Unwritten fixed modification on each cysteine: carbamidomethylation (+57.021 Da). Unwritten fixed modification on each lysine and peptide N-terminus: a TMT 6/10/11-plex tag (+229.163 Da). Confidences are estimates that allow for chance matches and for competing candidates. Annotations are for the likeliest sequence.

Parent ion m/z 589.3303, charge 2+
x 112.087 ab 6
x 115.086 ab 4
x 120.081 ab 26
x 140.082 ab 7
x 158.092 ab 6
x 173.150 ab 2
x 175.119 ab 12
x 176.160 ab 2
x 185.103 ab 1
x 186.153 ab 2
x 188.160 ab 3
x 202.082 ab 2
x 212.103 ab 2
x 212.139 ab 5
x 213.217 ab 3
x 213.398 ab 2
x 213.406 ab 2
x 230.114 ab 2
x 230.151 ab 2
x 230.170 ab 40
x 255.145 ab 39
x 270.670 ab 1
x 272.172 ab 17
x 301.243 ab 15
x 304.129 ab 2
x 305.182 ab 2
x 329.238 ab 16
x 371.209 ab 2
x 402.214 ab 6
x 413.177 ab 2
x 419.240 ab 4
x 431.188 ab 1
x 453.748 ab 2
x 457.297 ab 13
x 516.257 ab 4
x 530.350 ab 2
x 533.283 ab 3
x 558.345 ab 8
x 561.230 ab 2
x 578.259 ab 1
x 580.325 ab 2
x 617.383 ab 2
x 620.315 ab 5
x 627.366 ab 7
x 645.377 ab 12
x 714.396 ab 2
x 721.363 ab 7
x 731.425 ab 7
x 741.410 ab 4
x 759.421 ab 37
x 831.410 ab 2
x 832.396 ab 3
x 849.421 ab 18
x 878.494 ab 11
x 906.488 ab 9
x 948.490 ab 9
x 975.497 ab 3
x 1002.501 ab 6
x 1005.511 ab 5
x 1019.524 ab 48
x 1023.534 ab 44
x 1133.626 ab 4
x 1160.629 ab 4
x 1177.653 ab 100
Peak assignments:
imm. R-NH3 112.09
imm. F 120.08
y_1-NH3 158.09
y_1 175.12
internal SN 202.08
internal QT-H2O 212.10
internal QT 230.11
tag ion 230.17
y_2-NH3 255.15
y_2 272.17
a_1 301.24
b_1 329.24
y_3-NH3 402.21
y_3 419.24
internal QTSN 431.19
b_2 457.30
y_4-NH3 516.26
a_3 530.35
y_4 533.28
b_3 558.35
prec-H2O^2 580.33
a_4 617.38
y_5 620.32
b_4-H2O 627.37
b_4 645.38
y_6 721.36
a_5 731.43
b_5-H2O 741.41
b_5 759.42
y_7-H2O 831.41
y_7-NH3 832.40
y_7 849.42
a_6 878.49
b_6 906.49
prec 1177.65
Possible sequences:
- VQTSNFPR, confident, 99%
Mods: only the fixed ones
Molecular formula: C49[13C]4H85N14[15N]O15
Explained intensity: 72%
Cleavages seen: 7 of 7
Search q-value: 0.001
Order not shown by the fragments: none

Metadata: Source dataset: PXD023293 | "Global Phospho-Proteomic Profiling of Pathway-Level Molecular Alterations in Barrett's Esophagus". The biological source of the sample is Homo sapiens. Sample conditions: material: esophageal biopsy; multiplexed: Barrett's esophagus, paired adjacent normal and non-Barrett's control biopsies. The enzyme used for digestion was trypsin. These spectra were measured on Q Exactive HF-X. Peaks come from MaxQuant's processed lists, in which most multiply charged fragments are given as 1+.